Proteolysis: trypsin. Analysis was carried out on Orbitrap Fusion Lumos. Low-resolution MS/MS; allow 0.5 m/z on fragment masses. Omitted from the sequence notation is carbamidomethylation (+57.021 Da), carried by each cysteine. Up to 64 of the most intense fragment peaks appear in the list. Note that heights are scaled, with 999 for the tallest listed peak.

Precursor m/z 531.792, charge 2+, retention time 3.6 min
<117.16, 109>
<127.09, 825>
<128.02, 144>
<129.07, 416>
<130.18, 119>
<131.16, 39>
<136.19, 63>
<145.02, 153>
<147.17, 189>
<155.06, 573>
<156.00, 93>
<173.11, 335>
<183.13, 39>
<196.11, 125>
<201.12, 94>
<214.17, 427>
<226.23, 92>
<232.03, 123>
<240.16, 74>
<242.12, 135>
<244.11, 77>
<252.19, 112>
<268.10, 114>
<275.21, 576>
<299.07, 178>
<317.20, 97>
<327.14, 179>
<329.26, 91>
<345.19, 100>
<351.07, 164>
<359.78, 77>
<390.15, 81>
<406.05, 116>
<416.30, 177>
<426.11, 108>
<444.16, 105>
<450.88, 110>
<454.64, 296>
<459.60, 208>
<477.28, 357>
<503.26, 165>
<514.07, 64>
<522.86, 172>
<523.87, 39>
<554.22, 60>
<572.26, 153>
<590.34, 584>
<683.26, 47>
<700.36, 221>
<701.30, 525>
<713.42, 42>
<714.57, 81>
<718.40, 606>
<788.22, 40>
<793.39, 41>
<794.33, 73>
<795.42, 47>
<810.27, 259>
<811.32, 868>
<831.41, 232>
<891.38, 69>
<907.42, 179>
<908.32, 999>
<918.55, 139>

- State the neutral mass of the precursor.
  Neutral mass: 1061.569 Da; formula: (m/z − 1.00728) × 2.

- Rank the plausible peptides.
  GSSIQLSDKK
Chance of being right: 99%

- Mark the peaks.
  127.09 (b2-H2O), 718.40 (y6), 590.34 (y5), 275.21 (y2), 214.17 (b3-H2O), 129.07 (y1-H2O), 477.28 (y4), 831.41 (y7), 700.36 (y6-H2O), 147.17 (y1), 327.14 (b4-H2O), 416.30 (y7²⁺), 522.86 (precursor-H2O²⁺), 503.26 (y9²⁺), 145.02 (b2), 918.55 (y8), 232.03 (b3), 117.16 (a2), 345.19 (b4), 317.20 (a4), 390.15 (y3), 359.78 (y6²⁺)

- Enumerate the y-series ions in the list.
  y1, y2, y3, y4, y5, y6, y7, y8 and y9.

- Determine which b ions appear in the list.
  b2, b3 and b4.

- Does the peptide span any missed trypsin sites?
  1 altogether: after K9.